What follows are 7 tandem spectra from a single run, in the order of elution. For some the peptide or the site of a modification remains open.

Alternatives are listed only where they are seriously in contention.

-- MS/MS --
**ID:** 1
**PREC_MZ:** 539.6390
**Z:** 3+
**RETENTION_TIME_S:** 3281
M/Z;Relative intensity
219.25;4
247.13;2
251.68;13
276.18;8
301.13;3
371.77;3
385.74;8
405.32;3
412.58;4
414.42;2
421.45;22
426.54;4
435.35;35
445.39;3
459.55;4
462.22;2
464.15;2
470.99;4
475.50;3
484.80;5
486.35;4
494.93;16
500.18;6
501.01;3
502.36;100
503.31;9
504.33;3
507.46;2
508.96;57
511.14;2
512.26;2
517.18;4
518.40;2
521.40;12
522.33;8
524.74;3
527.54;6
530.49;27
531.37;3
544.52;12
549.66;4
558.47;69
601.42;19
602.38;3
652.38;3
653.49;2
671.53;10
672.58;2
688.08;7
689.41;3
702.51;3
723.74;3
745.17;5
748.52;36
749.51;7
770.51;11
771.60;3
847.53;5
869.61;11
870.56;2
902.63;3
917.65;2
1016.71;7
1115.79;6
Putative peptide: KLD[Carbamidomethyl]KEVVFVPETR
Chance of being right: 45%
Competing matches: [Carbamidomethyl]-KLDKEVVFVPETR, 20%; anything else, 35%
Same sequence; the site is what is uncertain.
Explained peaks (first sequence):
y4(2+) or b6-18(3+): 251.68
y2: 276.18
b6(2+): 385.74
y3: 405.32
b3: 414.42
b7(2+): 435.35
y4: 502.36
y4 M+1: 503.31
b8(2+): 508.96
b9(2+): 558.47
y5: 601.42
b5 or b11(2+): 671.53
y12(2+): 745.17
y6: 748.52
y6 M+1: 749.51
b6: 770.51
b6 M+1: 771.60
y7: 847.53
b7: 869.61
b7 M+1: 870.56
b8: 1016.71
b9: 1115.79

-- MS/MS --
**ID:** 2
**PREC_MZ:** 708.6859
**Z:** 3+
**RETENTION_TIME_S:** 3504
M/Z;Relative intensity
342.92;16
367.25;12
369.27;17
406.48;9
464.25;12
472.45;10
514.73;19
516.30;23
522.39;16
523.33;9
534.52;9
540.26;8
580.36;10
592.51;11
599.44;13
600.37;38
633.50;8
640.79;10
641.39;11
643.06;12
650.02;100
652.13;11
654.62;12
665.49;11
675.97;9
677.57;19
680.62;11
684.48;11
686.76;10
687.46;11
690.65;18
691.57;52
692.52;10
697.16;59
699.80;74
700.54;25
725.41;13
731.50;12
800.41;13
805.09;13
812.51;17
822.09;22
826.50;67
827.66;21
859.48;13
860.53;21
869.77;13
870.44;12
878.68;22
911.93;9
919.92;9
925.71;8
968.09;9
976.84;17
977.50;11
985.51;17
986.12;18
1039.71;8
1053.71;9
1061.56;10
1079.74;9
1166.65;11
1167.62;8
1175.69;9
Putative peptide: HYSQPAQDTGNVTNEITIK[Label:13C(6)15N(2)]
Chance of being right: 99%
Chemical formula: C84[13C]6H142N24[15N]2O33; Cleavages seen: 9 of 18; From protein: Transcriptional regulatory protein WalR (walR, A6QD57); Residues: 120-138; Organism: Staphylococcus aureus
Explained peaks:
b6(2+): 342.92
y3: 369.27
b8(2+): 464.25
b9(2+): 514.73
b4: 516.30
y11(2+): 599.44
b11(2+): 600.37
b12(2+): 650.02
b13-18(2+): 691.57
b13(2+): 700.54
y6: 725.41
y15(2+): 805.09
b15(2+): 822.09
y7: 826.50
y7 M+1: 827.66
b16(2+): 878.68
y8: 925.71

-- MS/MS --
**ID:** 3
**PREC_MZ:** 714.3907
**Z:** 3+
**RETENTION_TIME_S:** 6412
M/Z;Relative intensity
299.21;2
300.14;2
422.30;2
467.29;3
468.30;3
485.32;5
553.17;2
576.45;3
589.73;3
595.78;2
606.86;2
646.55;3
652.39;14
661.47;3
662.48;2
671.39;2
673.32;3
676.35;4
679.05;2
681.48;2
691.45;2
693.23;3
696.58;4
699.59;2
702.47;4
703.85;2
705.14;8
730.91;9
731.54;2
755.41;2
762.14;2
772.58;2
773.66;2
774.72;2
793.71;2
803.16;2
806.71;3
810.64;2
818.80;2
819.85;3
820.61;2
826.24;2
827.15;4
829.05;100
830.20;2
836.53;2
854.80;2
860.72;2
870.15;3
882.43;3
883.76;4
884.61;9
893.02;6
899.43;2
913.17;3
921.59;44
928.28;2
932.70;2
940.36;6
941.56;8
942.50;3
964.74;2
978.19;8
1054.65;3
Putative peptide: GEIGQPVN[Deamidated]GFNKDLQAVILK
Chance of being right: 95%
Chemical formula: C96H157N25O30; Cleavages seen: 9 of 19; From protein: Pyruvate carboxylase (pycA, A0A0H3JRU9); Residues: 918-937; Organism: Staphylococcus aureus
Explained peaks:
b5-18: 467.29
b5-17: 468.30
b5: 485.32
y18(3+): 652.39
y6: 671.39
y12(2+): 673.32
y13(2+): 730.91
y15(2+): 829.05
y16(2+): 893.02
y8: 899.43
y17(2+): 921.59
b18(2+): 941.56
y18(2+): 978.19

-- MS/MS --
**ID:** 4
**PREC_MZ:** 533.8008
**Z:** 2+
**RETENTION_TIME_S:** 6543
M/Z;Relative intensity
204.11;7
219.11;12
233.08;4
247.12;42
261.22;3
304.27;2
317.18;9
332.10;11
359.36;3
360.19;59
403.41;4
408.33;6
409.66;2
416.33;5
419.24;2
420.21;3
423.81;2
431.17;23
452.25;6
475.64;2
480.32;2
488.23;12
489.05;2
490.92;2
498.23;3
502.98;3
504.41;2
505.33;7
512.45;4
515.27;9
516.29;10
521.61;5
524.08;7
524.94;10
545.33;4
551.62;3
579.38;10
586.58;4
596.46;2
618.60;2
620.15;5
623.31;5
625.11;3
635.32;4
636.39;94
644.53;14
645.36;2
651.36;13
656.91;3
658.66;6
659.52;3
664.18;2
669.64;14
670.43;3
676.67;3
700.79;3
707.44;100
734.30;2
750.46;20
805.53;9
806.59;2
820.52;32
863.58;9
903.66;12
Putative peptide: no reliable match

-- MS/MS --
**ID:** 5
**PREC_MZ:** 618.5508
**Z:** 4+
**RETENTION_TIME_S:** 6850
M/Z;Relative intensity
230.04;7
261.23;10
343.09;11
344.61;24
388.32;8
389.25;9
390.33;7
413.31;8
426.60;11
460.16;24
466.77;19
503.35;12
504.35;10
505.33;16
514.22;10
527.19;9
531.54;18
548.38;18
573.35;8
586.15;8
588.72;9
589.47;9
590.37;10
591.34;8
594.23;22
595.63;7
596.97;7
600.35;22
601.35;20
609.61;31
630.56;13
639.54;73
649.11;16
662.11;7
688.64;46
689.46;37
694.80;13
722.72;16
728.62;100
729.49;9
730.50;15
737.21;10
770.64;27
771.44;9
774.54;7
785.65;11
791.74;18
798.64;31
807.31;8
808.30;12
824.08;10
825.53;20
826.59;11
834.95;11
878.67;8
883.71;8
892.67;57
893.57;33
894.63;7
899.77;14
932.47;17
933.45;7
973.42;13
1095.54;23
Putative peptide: not identified

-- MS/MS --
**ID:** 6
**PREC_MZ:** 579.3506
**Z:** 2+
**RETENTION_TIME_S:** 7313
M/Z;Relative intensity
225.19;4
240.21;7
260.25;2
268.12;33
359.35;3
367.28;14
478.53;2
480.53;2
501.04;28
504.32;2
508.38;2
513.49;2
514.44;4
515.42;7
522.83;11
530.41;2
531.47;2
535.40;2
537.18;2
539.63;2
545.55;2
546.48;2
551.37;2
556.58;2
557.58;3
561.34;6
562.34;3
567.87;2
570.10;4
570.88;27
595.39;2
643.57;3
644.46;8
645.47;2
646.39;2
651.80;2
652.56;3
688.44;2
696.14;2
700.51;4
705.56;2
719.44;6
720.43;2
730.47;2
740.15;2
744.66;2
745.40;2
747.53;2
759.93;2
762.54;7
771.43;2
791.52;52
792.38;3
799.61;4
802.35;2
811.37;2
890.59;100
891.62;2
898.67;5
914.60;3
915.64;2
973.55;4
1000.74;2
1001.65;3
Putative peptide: [Delta:H(2)C(2)]-IQVFEGVVIK
Chance of being right: 85%
Competing matches: anything else, 15%
Cleavages seen: 7 of 9; From protein: Large ribosomal subunit protein bL19 (rplS, A6QGE1); Residues: 42-51; Organism: Staphylococcus aureus
Explained peaks:
a2: 240.21
y2: 260.25
b2: 268.12
y3: 359.35
b3: 367.28
y9-18(2+): 501.04
b4: 514.44
y5: 515.42
y6: 644.46
y6 M+1: 645.47
b6: 700.51
y7: 791.52
y7 M+1: 792.38
b7: 799.61
y8: 890.59
y8 M+1: 891.62
b8: 898.67
y9-18: 1000.74
y9-17: 1001.65

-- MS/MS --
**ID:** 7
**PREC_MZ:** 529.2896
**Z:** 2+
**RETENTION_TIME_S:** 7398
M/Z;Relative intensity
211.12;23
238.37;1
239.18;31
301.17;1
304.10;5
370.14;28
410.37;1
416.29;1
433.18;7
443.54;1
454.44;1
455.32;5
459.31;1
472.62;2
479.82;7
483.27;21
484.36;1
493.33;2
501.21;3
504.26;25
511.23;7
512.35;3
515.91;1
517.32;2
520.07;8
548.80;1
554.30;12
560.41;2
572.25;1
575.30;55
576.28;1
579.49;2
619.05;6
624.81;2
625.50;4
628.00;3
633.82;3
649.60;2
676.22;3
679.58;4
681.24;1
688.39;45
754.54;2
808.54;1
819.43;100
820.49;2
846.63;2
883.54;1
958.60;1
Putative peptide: not identified

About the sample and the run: The material is from Staphylococcus aureus subsp. aureus str. Newman. Protein cleavage by trypsin. Precursors were fragmented using CID. Fragment tolerance: 0.5 m/z.